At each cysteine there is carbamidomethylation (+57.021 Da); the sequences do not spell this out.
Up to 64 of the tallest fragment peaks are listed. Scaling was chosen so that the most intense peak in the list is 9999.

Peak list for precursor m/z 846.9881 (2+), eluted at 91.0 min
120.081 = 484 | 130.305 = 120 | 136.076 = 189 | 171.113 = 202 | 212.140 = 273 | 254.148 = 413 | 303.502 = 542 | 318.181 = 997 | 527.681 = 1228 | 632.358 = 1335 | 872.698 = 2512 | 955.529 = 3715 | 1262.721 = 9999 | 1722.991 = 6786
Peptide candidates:
#1 VAFLPPLPLVTPSGER - good
Mods: none | Calculated monoisotopic mass: 1691.9610 Da | Precursor error: +0.4 ppm | Intensity explained: 53% | Backbone bonds with an ion: 4 of 15 | Source protein: Antiviral helicase (CHLRE_11g482483v5, A0A2K3D8T8) | Location: 295-310 | Precursor neutral mass: 1691.962 Da | Order not fixed by the main ion series: V1-A2, P5-L7, P8-R16
Peak assignments: 120.081 is immonium F, 171.113 is b2, 318.181 is b3, 955.529 is y9, 1262.721 is y12

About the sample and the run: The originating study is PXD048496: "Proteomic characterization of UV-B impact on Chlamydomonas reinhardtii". The analysed material came from Chlamydomonas reinhardtii. Sample conditions: material: cells, membrane-enriched pellet; treatment: UV-B; time: 16 h; medium: High Salt Medium. The digesting enzyme was trypsin. Instrument for these spectra: Q Exactive HF.